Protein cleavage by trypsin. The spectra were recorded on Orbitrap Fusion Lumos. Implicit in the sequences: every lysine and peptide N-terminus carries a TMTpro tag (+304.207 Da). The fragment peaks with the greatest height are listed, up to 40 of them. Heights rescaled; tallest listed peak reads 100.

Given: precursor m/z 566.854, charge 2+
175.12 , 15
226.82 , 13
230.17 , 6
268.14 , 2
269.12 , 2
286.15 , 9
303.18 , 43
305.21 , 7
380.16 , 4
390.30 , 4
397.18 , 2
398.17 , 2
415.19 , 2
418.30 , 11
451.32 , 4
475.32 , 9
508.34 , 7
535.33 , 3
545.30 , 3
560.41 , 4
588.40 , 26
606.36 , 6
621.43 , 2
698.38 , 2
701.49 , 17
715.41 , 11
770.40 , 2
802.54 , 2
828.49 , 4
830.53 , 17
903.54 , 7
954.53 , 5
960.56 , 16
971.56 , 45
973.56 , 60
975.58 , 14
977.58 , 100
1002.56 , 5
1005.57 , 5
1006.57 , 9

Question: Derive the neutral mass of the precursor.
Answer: 1131.693 Da, which is the difference m/z − 1.00728 multiplied by 2.

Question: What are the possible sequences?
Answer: LGLLEQR
Estimated probability: 99%

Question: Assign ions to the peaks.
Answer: 175.12 y_1, 303.18 y_2, 545.30 y_4, 715.41 y_6, 418.30 b_1, 475.32 b_2, 588.40 b_3, 701.49 b_4, 830.53 b_5, 286.15 y_2-NH3, 415.19 y_3-NH3, 698.38 y_6-NH3, 390.30 a_1, 560.41 a_3, 802.54 a_5, 305.21 whole tag